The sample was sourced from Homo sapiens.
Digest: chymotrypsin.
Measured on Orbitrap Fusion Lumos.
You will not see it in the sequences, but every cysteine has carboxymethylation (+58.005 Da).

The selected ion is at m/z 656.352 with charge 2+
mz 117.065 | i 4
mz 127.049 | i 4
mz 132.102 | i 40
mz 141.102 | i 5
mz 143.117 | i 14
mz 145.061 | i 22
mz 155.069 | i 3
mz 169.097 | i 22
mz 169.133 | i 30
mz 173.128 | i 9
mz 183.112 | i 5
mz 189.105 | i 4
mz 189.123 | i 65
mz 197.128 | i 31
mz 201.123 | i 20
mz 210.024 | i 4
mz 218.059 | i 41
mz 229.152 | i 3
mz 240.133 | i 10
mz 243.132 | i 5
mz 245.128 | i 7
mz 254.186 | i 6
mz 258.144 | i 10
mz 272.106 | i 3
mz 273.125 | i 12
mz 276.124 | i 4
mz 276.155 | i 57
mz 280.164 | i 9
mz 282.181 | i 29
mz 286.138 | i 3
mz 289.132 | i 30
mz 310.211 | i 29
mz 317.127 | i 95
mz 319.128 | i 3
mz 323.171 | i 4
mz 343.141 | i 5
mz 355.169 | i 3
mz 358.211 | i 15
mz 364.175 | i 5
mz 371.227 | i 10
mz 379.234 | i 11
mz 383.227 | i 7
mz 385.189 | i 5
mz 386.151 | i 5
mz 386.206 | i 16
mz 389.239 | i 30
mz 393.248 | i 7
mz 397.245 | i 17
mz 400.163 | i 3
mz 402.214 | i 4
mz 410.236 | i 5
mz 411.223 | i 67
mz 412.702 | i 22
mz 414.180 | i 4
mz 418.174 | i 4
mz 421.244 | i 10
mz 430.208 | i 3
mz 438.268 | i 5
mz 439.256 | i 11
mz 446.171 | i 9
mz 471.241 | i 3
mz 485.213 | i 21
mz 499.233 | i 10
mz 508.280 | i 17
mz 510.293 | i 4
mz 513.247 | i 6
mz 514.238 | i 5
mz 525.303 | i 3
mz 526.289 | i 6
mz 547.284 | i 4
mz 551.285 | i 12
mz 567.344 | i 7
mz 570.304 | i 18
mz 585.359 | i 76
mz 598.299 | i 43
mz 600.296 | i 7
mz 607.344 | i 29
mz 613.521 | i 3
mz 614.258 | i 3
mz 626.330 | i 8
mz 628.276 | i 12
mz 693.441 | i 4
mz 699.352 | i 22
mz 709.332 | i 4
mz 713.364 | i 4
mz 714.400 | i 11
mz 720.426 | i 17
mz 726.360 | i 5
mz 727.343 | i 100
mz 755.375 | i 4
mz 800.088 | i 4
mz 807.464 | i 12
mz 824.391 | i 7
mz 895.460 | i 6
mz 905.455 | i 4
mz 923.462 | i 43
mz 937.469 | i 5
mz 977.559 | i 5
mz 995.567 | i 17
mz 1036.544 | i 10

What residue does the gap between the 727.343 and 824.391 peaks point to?
Gap 97.048: proline (P), residue mass 97.053.

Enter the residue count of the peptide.
Residues: 13.

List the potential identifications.
CGVPAIQPVLSGL
Estimated confidence: fairly high, 95%
Could also be: nothing close

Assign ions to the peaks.
ion	m/z
y1	132.102
y2	189.123
y3-H2O	258.144
y3	276.155
internal-PAI	282.181
internal-PVL	310.211
y4-H2O	371.227
y4	389.239
internal-PVLS	397.245
internal-PAIQ	410.236
internal-IQPV	438.268
y6-H2O	567.344
y6	585.359
a7	699.352
b7-H2O	709.332
b7	727.343
b8	824.391
b9-H2O	905.455
b9	923.462
y10-NH3	977.559
b10	1036.544

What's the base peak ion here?
At m/z 727.343: b7, corresponding to the first 7 residues (CGVPAIQ), charge 1+.